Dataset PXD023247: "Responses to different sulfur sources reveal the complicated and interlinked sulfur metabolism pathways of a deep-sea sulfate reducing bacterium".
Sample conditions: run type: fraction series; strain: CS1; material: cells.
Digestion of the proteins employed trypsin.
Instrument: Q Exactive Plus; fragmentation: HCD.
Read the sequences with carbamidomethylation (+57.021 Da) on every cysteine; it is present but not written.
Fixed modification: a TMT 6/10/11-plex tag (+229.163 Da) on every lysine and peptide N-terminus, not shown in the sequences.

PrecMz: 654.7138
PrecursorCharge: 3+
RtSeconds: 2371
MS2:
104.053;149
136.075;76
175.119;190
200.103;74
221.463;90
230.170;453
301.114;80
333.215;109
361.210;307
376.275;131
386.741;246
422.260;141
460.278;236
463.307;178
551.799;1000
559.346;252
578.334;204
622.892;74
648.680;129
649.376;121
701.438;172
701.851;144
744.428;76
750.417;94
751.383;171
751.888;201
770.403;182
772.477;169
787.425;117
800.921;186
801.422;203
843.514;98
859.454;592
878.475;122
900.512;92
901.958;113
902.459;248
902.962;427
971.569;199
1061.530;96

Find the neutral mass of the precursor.
1961.120 Da = 3 × (m/z − 1.00728).

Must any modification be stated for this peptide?
None to report.

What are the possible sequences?
TITGVAAQIGATADSK [0.99]

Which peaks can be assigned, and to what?
230.170 cleaved tag; 376.275 y1; 463.307 y2; 551.799 y9-NH3^2; 578.334 y3; 649.376 y4; 701.438 b5; 750.417 y5; 772.477 b6; 843.514 b7; 878.475 y7; 971.569 b8

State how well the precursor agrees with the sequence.
The calculated value is m/z 654.7139, and the resulting error is -0.2 ppm.